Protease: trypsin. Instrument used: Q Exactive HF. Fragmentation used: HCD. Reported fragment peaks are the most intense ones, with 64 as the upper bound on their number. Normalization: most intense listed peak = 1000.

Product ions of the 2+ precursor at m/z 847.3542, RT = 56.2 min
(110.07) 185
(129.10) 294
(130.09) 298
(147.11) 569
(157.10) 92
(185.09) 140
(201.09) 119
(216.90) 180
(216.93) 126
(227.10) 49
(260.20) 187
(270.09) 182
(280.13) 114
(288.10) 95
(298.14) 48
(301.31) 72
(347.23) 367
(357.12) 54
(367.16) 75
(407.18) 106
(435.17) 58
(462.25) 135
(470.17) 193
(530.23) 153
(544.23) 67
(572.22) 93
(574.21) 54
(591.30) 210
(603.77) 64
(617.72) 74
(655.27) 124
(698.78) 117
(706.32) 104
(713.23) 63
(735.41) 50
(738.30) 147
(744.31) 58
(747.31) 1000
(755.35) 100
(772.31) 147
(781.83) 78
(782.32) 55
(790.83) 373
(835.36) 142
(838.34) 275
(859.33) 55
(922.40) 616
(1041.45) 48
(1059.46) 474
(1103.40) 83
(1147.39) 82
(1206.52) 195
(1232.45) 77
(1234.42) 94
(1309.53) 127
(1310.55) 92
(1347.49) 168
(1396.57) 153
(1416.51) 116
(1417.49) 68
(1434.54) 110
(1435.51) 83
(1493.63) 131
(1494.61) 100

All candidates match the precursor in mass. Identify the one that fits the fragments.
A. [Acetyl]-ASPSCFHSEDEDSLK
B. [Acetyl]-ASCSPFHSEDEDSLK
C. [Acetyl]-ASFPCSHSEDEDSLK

A; [Acetyl]-ASPSCFHSEDEDSLK.

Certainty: almost certain, 99%
Interpreted peaks: y1 +K at 147.11, y2 +L at 260.20, y3 +S at 347.23, y4 +D at 462.25, y5 +E at 591.30, y6 +D at 706.32, y7 +E at 835.36, y8 +S at 922.40, y9 +H at 1059.46, y9++ at 530.23, y10 +F at 1206.52, y10++ at 603.77, y11 +C at 1309.53, y11++ at 655.27, y12 +S at 1396.57, y12++ at 698.78, y13 +P at 1493.63, y13++ at 747.31, y14++ +S at 790.83, b2 +[Acetyl]-AS at 201.09, b3 +P at 298.14, b7 at 772.31, b8 +S at 859.33, b10 +ED at 1103.40, b11 +E at 1232.45, b12 +D at 1347.49, y1-H2O at 129.10, y1-NH3 at 130.09, y9-H2O at 1041.45, y13-H2O++ at 738.30, y14-H2O++ at 781.83, y14-NH3++ at 782.32, b3-H2O at 280.13, b4-H2O at 367.16, b5-H2O at 470.17, b13-H2O at 1416.51, a7 at 744.31, precursor-H2O++ at 838.34, int. SP-CO at 157.10, int. SP at 185.09, int. PSC-H2O at 270.09, int. PSC at 288.10, int. PSCF at 435.17, int. PSCFH at 572.22, Imm-H at 110.07